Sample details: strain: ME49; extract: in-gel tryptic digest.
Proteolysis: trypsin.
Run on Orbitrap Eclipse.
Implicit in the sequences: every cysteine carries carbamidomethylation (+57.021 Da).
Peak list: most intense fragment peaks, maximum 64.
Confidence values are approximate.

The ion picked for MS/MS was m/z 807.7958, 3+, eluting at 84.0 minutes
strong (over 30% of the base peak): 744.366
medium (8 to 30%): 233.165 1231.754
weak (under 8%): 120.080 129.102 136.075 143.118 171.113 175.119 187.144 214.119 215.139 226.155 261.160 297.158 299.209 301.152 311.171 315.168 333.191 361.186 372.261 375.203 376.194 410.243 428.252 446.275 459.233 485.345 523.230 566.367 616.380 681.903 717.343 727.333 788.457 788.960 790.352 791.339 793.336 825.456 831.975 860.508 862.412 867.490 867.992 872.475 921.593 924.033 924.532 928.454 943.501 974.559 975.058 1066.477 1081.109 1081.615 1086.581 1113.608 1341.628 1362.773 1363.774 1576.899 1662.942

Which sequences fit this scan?
  FLGGVTIASGGVMPNVHSVLLPKK - 99%

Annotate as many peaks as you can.
mz,ion
372.261,y3
485.345,y4
921.593,y8
1231.754,y11
616.380,y11++
681.903,y12++
788.457,y15++
1662.942,y16
831.975,y16++
867.490,y17++
924.033,y18++
974.559,y19++
1081.109,y22++
261.160,b2
375.203,b4
129.102,y1-H2O
233.165,a2
214.119,internal GGV
301.152,internal SGGV
311.171,internal PNV
315.168,internal GGVT
120.080,imm(F)
867.992,y17++ isotope
924.532,y18++ isotope
975.058,y19++ isotope
1081.615,y22++ isotope

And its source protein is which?
Histone H2A (TGME49_261250, A0A125YX75), residues 150 to 173.

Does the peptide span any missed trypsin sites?
missed=1; after K23.